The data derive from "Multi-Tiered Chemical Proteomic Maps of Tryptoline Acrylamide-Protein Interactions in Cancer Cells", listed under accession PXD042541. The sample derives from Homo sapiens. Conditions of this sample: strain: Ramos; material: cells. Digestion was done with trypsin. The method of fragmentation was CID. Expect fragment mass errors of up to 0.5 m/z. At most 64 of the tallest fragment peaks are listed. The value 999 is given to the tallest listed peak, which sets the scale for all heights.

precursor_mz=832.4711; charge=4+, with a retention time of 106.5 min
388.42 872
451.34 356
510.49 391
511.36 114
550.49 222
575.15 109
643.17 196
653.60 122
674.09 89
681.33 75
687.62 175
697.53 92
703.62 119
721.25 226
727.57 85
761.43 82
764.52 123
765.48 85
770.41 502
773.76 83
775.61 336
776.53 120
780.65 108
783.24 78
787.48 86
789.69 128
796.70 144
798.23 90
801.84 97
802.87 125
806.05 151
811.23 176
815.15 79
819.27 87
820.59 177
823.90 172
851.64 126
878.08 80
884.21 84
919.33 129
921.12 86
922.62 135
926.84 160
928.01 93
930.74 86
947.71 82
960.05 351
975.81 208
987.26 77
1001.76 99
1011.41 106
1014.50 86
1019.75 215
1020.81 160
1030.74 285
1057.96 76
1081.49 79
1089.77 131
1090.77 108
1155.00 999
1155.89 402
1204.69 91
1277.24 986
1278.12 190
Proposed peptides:
* NIVHC[Carbamidomethyl]DLK[TMTpro]PENVLLASAEPFPQVK[TMTpro] (99%)
PTMs: carbamidomethylation on C5, a TMTpro tag on K8 and a TMTpro tag on K24; Elemental formula: C138[13C]14H246N34[15N]4O42S; Calculated mass: 3325.8354 Da; Precursor mass error: +6.0 ppm; Bond coverage: 10 of 23; Source protein: Serine/threonine-protein kinase D3 (PRKD3, O94806); Taxon: Homo sapiens; Measured neutral mass: 3325.855 Da; Stretches of unproven order: N1-K8, P9-L13, S16-A17, P21-Q22
Identified fragments: 388.42 is y4(2+); 451.34 is y1; 510.49 is y6(2+); 550.49 is y2; 575.15 is y7(2+); 643.17 is b8(2+); 770.41 is b18(3+); 775.61 is y4; 776.53 is y4 iso1; 802.87 is y12(2+) or b19(3+); 919.33 is b13(2+); 922.62 is y5; 975.81 is b14(2+); 1011.41 is b15(2+); 1019.75 is y6; 1020.81 is y6 iso1; 1155.00 is b18(2+)